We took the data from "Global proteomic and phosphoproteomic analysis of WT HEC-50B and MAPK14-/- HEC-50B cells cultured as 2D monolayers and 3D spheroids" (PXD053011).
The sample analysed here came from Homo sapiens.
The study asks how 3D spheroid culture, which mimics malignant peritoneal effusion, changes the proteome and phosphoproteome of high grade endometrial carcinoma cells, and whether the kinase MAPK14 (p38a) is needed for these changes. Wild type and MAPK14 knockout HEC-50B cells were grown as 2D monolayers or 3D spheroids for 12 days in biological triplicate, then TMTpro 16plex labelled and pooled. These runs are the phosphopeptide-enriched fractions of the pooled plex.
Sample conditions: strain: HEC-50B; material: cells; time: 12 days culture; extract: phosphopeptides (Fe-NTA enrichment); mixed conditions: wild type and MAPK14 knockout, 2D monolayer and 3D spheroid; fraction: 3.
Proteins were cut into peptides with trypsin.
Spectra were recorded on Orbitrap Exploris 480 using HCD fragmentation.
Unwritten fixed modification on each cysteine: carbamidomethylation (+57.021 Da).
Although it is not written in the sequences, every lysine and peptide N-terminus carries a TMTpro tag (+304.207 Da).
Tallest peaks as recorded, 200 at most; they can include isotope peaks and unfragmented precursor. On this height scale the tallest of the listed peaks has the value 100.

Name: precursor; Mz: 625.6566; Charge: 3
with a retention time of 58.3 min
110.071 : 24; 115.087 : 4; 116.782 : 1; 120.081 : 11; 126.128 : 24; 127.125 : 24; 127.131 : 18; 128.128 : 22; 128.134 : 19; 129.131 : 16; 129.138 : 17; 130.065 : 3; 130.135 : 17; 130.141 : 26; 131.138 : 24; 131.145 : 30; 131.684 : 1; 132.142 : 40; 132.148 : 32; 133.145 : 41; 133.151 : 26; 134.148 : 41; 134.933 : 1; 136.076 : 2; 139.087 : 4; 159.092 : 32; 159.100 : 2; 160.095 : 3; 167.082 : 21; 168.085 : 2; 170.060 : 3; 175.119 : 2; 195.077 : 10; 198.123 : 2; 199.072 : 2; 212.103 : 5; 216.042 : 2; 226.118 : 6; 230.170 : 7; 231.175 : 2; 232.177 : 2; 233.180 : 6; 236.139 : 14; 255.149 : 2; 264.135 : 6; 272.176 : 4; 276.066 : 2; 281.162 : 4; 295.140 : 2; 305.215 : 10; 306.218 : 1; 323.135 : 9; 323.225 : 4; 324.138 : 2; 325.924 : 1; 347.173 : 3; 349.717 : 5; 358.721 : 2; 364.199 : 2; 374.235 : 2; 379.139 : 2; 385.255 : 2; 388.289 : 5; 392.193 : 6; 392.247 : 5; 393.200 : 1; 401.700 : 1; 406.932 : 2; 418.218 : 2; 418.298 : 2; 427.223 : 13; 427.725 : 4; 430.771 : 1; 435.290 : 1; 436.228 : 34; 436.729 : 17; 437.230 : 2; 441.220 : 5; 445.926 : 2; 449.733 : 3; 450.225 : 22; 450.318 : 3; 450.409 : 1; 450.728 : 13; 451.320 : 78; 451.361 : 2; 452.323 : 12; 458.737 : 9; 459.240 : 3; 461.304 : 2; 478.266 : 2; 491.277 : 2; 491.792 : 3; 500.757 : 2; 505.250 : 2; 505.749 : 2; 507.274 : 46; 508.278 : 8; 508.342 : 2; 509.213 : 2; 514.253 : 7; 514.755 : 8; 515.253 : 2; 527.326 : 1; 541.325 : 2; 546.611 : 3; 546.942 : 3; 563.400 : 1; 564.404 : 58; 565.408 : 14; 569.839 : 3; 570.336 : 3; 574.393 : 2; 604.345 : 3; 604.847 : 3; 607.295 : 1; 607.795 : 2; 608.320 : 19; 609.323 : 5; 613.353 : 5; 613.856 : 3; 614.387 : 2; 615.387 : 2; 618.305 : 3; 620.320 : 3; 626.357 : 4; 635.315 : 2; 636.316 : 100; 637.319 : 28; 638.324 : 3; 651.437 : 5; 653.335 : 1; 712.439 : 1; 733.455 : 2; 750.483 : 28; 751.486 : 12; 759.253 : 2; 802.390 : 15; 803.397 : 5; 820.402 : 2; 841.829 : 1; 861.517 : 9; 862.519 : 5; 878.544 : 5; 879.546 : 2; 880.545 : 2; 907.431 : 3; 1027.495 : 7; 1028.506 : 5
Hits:
1. SDEPS[Phospho]PQWLK (confidence 99%)
Mass error: +0.4 ppm
Matched intensity: 68%
Bonds covered: 7 of 9
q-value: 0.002
Source protein: Uncharacterized protein KIAA1671 (KIAA1671, Q9BY89)
Location: 1782-1791
Protein's organism: Homo sapiens
Precursor neutral mass: 1873.948 Da
Residues the ladder does not order: P4-P6
Labelled peaks: 126.128: reporter, 127.125: reporter, 127.131: reporter, 128.128: reporter, 128.134: reporter, 129.131: reporter, 129.138: reporter, 130.135: reporter, 130.141: reporter, 131.138: reporter, 131.145: reporter, 132.142: reporter, 132.148: reporter, 133.145: reporter, 133.151: reporter, 134.148: reporter, 159.092: imm(W), 160.095: imm(W)+i, 198.123: internal-PQ-CO, 226.118: internal-PQ, 305.215: cleaved tag, 306.218: cleaved tag+i, 392.247: b1, 451.320: y1, 452.323: y1+i, 507.274: b2, 508.278: b2+i, 564.404: y2, 565.408: y2+i, 608.320: a3, 609.323: a3+i, 618.305: b3-H2O, 636.316: b3, 637.319: b3+i, 638.324: b3+2i, 733.455: y3-NH3, 750.483: y3, 751.486: y3+i, 802.390: b5-H3PO4, 803.397: b5-H3PO4+i, 861.517: y4-NH3, 862.519: y4-NH3+i, 878.544: y4, 879.546: y4+i, 880.545: y4+2i, 1027.495: b7-H3PO4, 1028.506: b7-H3PO4+i